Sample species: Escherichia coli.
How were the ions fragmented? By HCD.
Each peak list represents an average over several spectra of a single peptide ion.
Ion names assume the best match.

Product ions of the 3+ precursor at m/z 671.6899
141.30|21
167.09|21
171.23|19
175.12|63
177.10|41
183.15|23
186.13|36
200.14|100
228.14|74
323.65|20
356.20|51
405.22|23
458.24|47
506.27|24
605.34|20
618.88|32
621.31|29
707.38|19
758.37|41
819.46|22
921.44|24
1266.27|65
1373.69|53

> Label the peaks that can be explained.
200.14 = a2+, 228.14 = b2+, 175.12 = y1+, 1373.69 = y11+, 356.20 = b3+, 458.24 = y4+, 758.37 = y6+, 186.13 = int. GK, 621.31 = y5+, 921.44 = y7+

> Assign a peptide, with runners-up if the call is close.
[+57.0215]-VAQVGKPLELYHYPADR
Estimated confidence: secure